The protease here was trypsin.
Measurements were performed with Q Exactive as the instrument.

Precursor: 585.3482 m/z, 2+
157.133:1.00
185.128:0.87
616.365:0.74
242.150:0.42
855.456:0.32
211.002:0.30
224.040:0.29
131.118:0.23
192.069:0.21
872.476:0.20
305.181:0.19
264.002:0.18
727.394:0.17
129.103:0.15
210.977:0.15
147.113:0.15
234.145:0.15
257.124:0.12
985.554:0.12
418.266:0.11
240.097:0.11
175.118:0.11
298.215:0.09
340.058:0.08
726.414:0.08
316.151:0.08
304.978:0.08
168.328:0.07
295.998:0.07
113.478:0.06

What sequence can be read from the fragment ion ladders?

Neutral mass 1168.682 Da (precursor m/z 585.3482, 2+).

We read the y series from the C-terminus, starting from water plus a proton (19.018):
y1 147.113: +128.095 = K
y2 234.145: +87.032 = S
y3 305.181: +71.036 = A
y4 418.266: +113.085 = L/I
y6 616.365: +198.099 = a gap consistent with P + T
y8 872.476: +256.111 = maybe Q + Q
y9 985.554: +113.078 = L/I
Taking the last y ion from MH+ leaves 184.14 = a gap consistent with A + L/I

b series, N-terminal end first, starting from the mass of a proton (1.007):
b2 185.128: +184.121 = a gap consistent with A + L/I
b3 298.215: +113.087 = L/I

These singly charged ions give only part of the sequence: <184.121>L<256.111><198.099>LASK. Leu and Ile weigh the same, so both are written L.

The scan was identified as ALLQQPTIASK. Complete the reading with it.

184.121 Da is AL, whose residues add up to 184.121.
256.111 Da is QQ, whose residues add up to 256.117.
198.099 Da is PT, whose residues add up to 198.100.
Calculated mass 1168.682 Da; observed 1168.682 Da.

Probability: 99%
Ions assigned: y1 +K = 147.113; y2 +S = 234.145; y3 +A = 305.181; y4 +I = 418.266; y6 +PT = 616.365; y8 +QQ = 872.476; y9 +L = 985.554; b2 +AL = 185.128; b3 +L = 298.215; y1-H2O = 129.103; y7-H2O = 726.414; y7-NH3 = 727.394; y8-NH3 = 855.456; a2 = 157.133; internal LQ = 242.150; internal QQ = 257.124